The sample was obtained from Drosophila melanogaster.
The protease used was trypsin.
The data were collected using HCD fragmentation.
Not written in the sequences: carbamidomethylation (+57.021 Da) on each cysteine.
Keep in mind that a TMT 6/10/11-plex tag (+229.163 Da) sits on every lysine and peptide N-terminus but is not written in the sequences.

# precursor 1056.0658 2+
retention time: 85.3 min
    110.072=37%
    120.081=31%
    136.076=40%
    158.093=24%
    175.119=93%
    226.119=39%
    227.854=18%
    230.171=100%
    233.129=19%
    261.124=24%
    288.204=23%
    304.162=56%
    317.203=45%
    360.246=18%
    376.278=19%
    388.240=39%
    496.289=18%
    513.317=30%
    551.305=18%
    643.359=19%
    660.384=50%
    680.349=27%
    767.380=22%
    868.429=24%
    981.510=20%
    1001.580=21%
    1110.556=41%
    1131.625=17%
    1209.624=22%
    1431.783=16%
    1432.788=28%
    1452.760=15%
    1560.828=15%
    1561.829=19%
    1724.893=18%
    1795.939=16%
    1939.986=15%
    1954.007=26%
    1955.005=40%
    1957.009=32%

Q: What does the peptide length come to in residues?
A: Number of residues: 16.

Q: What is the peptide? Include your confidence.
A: SAYESTLEVLEFPQIR (confidence 0.99)

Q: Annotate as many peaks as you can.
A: 120.081 [immonium F], 136.076 [immonium Y], 158.093 [y1-NH3], 175.119 [y1], 226.119 [int. PQ], 230.171 [cleaved tag], 288.204 [y2], 317.203 [b1], 360.246 [a2], 388.240 [b2], 496.289 [y4-NH3], 513.317 [y4], 551.305 [b3], 643.359 [y5-NH3], 660.384 [y5], 680.349 [b4], 767.380 [b5], 868.429 [b6], 981.510 [b7], 1001.580 [y8], 1110.556 [b8], 1209.624 [b9], 1431.783 [y12], 1560.828 [y13], 1561.829 [y13 iso1]

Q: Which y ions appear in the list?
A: y1, y2, y4, y5, y8, y12 and y13.

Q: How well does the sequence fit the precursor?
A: m/z calculated: 1056.0647. Resulting error: +1.0 ppm.

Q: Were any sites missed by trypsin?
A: No, none.